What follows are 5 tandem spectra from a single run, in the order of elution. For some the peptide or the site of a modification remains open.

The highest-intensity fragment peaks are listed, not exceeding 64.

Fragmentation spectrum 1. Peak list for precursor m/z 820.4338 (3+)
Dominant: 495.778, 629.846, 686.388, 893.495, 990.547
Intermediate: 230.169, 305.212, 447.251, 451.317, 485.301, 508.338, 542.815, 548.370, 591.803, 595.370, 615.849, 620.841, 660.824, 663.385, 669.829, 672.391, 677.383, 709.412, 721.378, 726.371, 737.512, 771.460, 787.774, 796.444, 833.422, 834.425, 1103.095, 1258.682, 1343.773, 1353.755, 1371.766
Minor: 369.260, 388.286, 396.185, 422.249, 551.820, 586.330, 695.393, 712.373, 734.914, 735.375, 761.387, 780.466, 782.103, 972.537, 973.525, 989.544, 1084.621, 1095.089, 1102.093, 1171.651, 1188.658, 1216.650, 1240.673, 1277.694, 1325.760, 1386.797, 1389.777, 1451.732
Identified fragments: 451.317 -> y1, 508.338 -> y2, 595.370 -> y3, 709.412 -> y4, 796.444 -> y5, 893.495 -> y6, 447.251 -> y6^2, 990.547 -> y7, 495.778 -> y7^2, 1277.694 -> y10, 737.512 -> b1, 369.260 -> b1^2, 591.803 -> b4^2, 735.375 -> b7^2, 972.537 -> y7-H2O, 973.525 -> y7-NH3, 485.301 -> b3-H3PO4^2, 1084.621 -> b4-H3PO4, 542.815 -> b4-H3PO4^2, 1171.651 -> b5-H3PO4, 586.330 -> b5-H3PO4^2, 1258.682 -> b6-H3PO4, 629.846 -> b6-H3PO4^2, 669.829 -> b6-H2O^2, 1371.766 -> b7-H3PO4, 1451.732 -> b7-H2O, 686.388 -> b7-H3PO4^2, 726.371 -> b7-H2O^2, 734.914 -> b8-H3PO4^2, 787.774 -> precursor-H3PO4^3, 396.185 -> internal-PPSN, 305.212 -> whole tag
Peptide matches: {"(tmtpro)-K(tmtpro)YS(ph)DSSLPPSNSGK(tmtpro)": "99%"}

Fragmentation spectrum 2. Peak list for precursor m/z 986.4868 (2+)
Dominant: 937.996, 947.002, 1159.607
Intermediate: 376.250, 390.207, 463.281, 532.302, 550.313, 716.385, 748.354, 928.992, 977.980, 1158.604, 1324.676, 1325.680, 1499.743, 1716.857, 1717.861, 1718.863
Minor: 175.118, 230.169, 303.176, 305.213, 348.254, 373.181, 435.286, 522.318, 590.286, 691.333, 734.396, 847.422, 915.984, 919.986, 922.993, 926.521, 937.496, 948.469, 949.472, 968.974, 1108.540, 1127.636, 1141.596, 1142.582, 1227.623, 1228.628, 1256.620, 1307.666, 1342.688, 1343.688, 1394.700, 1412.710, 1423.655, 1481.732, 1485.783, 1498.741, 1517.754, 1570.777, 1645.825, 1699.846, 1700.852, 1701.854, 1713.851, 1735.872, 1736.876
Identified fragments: 175.118 -> y1, 303.176 -> y2, 390.207 -> y3, 590.286 -> y5, 691.333 -> y6, 748.354 -> y7, 847.422 -> y8, 948.469 -> y9, 1158.604 -> y11, 376.250 -> b1, 463.281 -> b2, 550.313 -> b3, 373.181 -> y3-NH3, 1227.623 -> y12-H3PO4, 1324.676 -> y13-H3PO4, 1498.741 -> y15-H3PO4, 532.302 -> b3-H2O, 716.385 -> b5-H3PO4, 926.521 -> b7-H3PO4, 348.254 -> a1, 435.286 -> a2, 522.318 -> a3, 937.496 -> precursor-H3PO4^2, 305.213 -> whole tag, 949.472 -> y9 isotope
Peptide matches: {"(tmtpro)-ASSPS(ph)PLTVGTAESQR": "90%", "(tmtpro)-ASS(ph)PSPLTVGTAESQR": "5%"}

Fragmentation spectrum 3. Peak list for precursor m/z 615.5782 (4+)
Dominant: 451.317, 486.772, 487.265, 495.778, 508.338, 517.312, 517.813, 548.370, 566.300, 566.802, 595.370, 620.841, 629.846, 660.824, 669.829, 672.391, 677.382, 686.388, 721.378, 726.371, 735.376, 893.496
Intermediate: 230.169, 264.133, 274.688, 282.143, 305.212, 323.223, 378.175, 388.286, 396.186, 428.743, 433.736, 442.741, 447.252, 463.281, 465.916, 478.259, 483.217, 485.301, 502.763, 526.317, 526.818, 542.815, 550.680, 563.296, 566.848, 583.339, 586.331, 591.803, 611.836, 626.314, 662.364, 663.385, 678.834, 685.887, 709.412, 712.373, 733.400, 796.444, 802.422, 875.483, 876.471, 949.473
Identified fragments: 451.317 -> y1, 508.338 -> y2, 595.370 -> y3, 709.412 -> y4, 796.444 -> y5, 893.496 -> y6, 447.252 -> y6^2, 495.778 -> y7^2, 591.803 -> b4^2, 678.834 -> b6^2, 735.376 -> b7^2, 875.483 -> y6-H2O, 876.471 -> y6-NH3, 486.772 -> y7-H2O^2, 487.265 -> y7-NH3^2, 485.301 -> b3-H3PO4^2, 542.815 -> b4-H3PO4^2, 586.331 -> b5-H3PO4^2, 626.314 -> b5-H2O^2, 629.846 -> b6-H3PO4^2, 669.829 -> b6-H2O^2, 686.388 -> b7-H3PO4^2, 726.371 -> b7-H2O^2, 264.133 -> internal-PPS-H2O, 282.143 -> internal-PPS, 396.186 -> internal-PPSN, 483.217 -> internal-PPSNS, 305.212 -> whole tag
Peptide matches: {"(tmtpro)-K(tmtpro)YS(ph)DSSLPPSNSGK(tmtpro)": "99%"}

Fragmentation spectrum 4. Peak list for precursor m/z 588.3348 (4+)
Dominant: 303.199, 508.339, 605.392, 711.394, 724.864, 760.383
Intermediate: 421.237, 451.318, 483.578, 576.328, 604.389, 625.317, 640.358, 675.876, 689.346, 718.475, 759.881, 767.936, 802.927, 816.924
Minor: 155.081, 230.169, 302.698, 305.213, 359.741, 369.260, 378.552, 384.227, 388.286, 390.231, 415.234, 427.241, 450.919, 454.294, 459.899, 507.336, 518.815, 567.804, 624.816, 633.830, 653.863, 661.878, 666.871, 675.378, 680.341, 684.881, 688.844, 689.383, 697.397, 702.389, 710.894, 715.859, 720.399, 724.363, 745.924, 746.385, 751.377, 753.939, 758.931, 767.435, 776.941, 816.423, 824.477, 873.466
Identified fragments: 451.318 -> y1, 508.339 -> y2, 605.392 -> y3, 303.199 -> y3^2, 718.475 -> y4, 359.741 -> y4^2, 369.260 -> b1^2, 567.804 -> b4^2, 625.317 -> b5^2, 689.346 -> b6^2, 724.864 -> b7^2, 760.383 -> b8^2, 816.924 -> b9^2, 873.466 -> b10^2, 454.294 -> b3-H3PO4^2, 518.815 -> b4-H3PO4^2, 576.328 -> b5-H3PO4^2, 640.358 -> b6-H3PO4^2, 680.341 -> b6-H2O^2, 675.876 -> b7-H3PO4^2, 715.859 -> b7-H2O^2, 711.394 -> b8-H3PO4^2, 751.377 -> b8-H2O^2, 767.936 -> b9-H3PO4^2, 824.477 -> b10-H3PO4^2, 155.081 -> internal-PG, 305.213 -> whole tag
Peptide matches: {"(tmtpro)-K(tmtpro)TS(ph)EDQAAILPGK(tmtpro)": "70%", "(tmtpro)-K(tmtpro)T(ph)SEDQAAILPGK(tmtpro)": "30%"}

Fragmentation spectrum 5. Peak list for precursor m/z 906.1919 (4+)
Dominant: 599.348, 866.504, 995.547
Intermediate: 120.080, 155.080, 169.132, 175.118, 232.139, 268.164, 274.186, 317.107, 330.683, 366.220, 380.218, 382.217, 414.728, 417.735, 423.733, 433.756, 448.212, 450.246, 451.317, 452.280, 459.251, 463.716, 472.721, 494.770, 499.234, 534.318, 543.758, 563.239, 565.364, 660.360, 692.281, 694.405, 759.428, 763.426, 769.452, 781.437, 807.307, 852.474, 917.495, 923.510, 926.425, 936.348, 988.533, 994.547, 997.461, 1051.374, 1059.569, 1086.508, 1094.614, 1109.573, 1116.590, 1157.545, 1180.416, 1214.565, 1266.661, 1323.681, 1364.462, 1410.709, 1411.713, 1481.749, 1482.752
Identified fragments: 175.118 -> y1, 274.186 -> y2, 599.348 -> y5, 769.452 -> y7, 866.504 -> y8, 433.756 -> y8^2, 995.547 -> y9, 1094.614 -> y10, 1266.661 -> y12, 1323.681 -> y13, 1481.749 -> y15, 534.318 -> b2, 1086.508 -> b8, 1157.545 -> b9, 1214.565 -> b10, 660.360 -> b4-H3PO4, 759.428 -> b5-H3PO4, 926.425 -> b6-H2O, 917.495 -> b7-H3PO4, 997.461 -> b7-H2O, 988.533 -> b8-H3PO4, 1059.569 -> b9-H3PO4, 1116.590 -> b10-H3PO4, 155.080 -> internal-GP, 268.164 -> internal-PGL, 317.107 -> internal-SGGD, 1482.752 -> y15 isotope
Peptide matches: {"(tmtpro)-TQGS(ph)VSAAAGPVGGGGGAM(ox)GGLASGGDVEPGLPVEVR": "95%"}

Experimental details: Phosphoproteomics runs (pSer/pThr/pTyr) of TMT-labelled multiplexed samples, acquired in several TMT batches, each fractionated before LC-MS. Proteins were proteolysed with trypsin. Precursor fragmentation: HCD.